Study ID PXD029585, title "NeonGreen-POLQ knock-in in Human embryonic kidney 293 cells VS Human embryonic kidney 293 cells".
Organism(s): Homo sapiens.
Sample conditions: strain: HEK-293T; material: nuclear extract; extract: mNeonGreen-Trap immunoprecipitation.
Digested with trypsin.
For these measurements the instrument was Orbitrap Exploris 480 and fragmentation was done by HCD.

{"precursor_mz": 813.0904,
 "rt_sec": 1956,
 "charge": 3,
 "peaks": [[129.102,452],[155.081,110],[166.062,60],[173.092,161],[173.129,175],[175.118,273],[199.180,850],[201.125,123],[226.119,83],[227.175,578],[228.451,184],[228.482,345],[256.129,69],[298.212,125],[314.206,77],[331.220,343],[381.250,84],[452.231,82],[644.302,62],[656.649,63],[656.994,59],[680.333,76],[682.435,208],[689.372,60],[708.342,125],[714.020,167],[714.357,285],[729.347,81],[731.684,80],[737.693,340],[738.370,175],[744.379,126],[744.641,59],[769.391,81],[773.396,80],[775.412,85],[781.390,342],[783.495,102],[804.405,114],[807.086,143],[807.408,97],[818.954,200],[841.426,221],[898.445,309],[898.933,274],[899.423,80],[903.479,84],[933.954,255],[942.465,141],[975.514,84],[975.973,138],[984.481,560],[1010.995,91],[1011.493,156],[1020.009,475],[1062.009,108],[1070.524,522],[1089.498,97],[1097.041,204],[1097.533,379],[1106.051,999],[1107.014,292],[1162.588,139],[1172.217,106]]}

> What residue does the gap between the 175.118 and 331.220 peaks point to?
That is a gap of 156.102, so it matches arginine (R) (residue mass 156.101).

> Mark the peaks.
mz,ion
1106.051,y22++
199.180,a2
227.175,b2
984.481,y19++
1070.524,y21++
1020.009,y20++
1097.533,y22-NH3++
331.220,y2
898.445,y17++
714.357,y21+++ M+1
175.118,y1
933.954,y18++
841.426,y16++
1097.041,y22-H2O++
714.020,y21+++
173.092,int(AT)
1011.493,y20-NH3++
807.086,parent-H2O+++
1162.588,y23++
975.973,y19-NH3++
744.379,y14++
298.212,b3
804.405,y15-NH3++
155.081,int(AT-H2O)
1062.009,y21-NH3++
807.408,parent-NH3+++
1010.995,y20-H2O++
903.479,y8
381.250,b4-H2O
452.231,y8++

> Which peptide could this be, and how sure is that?
LLATATANGHGLKGNDESAGLDRR, probability 99%